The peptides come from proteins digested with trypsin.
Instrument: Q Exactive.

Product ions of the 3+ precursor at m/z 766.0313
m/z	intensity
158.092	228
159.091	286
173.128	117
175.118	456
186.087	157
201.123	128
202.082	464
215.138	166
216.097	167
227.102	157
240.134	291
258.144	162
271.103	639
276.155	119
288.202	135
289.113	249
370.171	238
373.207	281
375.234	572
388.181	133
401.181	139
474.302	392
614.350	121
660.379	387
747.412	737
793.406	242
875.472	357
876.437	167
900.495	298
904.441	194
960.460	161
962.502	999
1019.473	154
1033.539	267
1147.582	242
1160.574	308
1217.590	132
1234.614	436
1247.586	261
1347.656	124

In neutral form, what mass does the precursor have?
Result 2295.072 Da; calc: (m/z − 1.00728) × 3.

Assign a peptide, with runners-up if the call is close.
1. SNSVSSQEGSVSNASQSWVSLR (99%)

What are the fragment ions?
{"158.092": "y1-NH3", "159.091": "imm W", "173.128": "internal SL-CO", "175.118": "y1", "186.087": "internal NA", "201.123": "internal SL", "202.082": "b2", "216.097": "internal SQ", "271.103": "b3-H2O", "288.202": "y2", "289.113": "b3", "370.171": "b4-H2O", "375.234": "y3", "388.181": "b4", "474.302": "y4", "660.379": "y5", "747.412": "y6", "875.472": "y7", "962.502": "y8", "1033.539": "y9", "1147.582": "y10", "1217.590": "y11-NH3", "1234.614": "y11"}

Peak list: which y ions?
y1, y2, y3, y4, y5, y6, y7, y8, y9, y10 and y11.

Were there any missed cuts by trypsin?
No site was missed.

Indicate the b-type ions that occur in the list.
b2, b3 and b4.